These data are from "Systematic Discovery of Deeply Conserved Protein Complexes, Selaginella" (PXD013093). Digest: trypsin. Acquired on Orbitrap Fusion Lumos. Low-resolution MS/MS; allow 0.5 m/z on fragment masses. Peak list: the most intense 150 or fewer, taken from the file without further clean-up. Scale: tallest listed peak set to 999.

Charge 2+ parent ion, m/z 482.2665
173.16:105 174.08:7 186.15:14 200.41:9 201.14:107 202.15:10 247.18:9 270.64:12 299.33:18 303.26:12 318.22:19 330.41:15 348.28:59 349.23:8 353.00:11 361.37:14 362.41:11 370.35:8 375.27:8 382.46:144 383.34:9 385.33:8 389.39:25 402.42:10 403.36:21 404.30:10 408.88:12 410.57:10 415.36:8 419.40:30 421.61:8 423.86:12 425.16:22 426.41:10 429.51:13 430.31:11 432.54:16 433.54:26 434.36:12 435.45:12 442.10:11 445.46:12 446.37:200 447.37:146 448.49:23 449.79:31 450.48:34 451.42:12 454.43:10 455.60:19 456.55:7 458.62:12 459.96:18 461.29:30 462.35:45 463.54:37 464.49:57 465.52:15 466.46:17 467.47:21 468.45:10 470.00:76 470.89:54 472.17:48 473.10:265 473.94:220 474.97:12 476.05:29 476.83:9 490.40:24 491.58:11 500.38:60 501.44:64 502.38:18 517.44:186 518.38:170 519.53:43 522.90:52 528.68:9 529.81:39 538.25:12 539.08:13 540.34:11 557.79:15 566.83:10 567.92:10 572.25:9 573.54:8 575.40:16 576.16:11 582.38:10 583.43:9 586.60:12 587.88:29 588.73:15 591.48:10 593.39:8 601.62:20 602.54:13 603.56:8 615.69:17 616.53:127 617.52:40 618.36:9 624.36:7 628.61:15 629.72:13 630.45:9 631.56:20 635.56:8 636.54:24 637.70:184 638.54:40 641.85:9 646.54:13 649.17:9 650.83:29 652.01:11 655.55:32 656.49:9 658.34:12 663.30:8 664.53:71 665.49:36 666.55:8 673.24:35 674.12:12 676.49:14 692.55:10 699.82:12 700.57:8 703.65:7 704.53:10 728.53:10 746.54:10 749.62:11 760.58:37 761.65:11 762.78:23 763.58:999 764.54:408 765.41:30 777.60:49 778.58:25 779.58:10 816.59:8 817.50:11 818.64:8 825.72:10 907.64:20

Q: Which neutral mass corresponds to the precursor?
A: 962.518 Da, calculated as (m/z − 1.00728) × 2.

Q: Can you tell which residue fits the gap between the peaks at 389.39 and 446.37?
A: The two peaks differ by 56.98; this matches glycine (G), residue mass 57.02.

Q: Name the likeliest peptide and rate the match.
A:
1. TVFVAGANGK - confident

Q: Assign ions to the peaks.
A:
  389.39 y4+
  446.37 y5+
  517.44 y6+
  616.53 y7+
  763.58 y8+
  382.46 y8++
  201.14 b2+
  348.28 b3+
  447.37 b4+
  760.58 b8+
  173.16 a2+
  419.40 a4+
  490.40 a5+
  473.10 precursor-H2O++
  448.49 b4+ isotope
  617.52 y7+ isotope
  761.65 b8+ isotope
  764.54 y8+ isotope